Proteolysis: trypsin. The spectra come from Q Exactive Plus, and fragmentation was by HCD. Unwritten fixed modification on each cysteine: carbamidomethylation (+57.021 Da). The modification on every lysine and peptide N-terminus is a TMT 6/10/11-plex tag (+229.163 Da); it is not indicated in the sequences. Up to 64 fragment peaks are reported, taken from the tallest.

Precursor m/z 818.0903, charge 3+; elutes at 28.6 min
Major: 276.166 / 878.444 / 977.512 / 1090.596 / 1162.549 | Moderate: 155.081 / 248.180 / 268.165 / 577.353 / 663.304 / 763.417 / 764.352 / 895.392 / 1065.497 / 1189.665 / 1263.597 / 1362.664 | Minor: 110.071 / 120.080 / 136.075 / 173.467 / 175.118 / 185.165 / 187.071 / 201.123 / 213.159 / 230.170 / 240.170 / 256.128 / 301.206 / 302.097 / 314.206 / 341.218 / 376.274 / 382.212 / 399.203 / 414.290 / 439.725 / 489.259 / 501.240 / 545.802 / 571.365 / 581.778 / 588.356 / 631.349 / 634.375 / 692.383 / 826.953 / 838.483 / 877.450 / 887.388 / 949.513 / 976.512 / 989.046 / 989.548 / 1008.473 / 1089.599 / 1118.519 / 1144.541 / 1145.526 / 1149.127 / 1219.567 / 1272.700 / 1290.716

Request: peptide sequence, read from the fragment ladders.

The precursor m/z of 818.0903 at charge 3+ translates to a neutral mass of 2451.249 Da.

y ladder (C-terminus first), start = water + proton (19.018):
y1 175.118: +156.100 = R
y2 276.166: +101.048 = T
y? 663.304: +387.138 = residues not identified by this step
y? 764.352: +101.048 = T
y? 895.392: +131.040 = M
y? 1008.473: +113.081 = L/I
y? 1065.497: +57.024 = G
y? 1162.549: +97.052 = P
y? 1263.597: +101.048 = T
y? 1362.664: +99.067 = V
Last y ion to whole peptide (MH+): 1089.59 = residues not identified by this step

Reading from the N-terminal end, the b series starts at a proton (1.007):
b1 301.206: +300.199 = A with the terminal +229.16
b2 414.290: +113.084 = L/I
b3 577.353: +163.063 = Y
b4 634.375: +57.022 = G
b5 763.417: +129.042 = E
b6 878.444: +115.027 = D
b7 977.512: +99.068 = V
b8 1090.596: +113.084 = L/I
b9 1189.665: +99.069 = V
b10 1290.716: +101.051 = T

Combined: ALYGEDVLVTPGLMT{387.138}TR. These steps give only the mass of each gap. Mass does not tell L from I, so L stands for either.

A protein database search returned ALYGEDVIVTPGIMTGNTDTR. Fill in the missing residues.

387.138 Da is GNTD, whose residues add up to 387.139.
Total: 2451.252 Da calculated, 2451.249 Da from the precursor.

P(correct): 99%
Explained peaks: 136.075 imm Y, 155.081 int PG, 175.118 y1, 185.165 int VI-CO, 187.071 int GE, 201.123 int VT, 213.159 int VI, 230.170 intact tag, 256.128 int TPG, 268.165 int PGI, 276.166 y2, 301.206 b1, 302.097 int GED, 314.206 int IVT, 399.203 int PGIM, 414.290 b2, 577.353 b3, 581.778 y11++, 634.375 b4, 663.304 y6, 763.417 b5, 764.352 y7, 878.444 b6, 895.392 y8, 949.513 a7, 977.512 b7, 1008.473 y9, 1065.497 y10, 1090.596 b8, 1144.541 y11-H2O, 1145.526 y11-NH3, 1162.549 y11, 1189.665 b9, 1263.597 y12, 1272.700 b10-H2O, 1290.716 b10, 1362.664 y13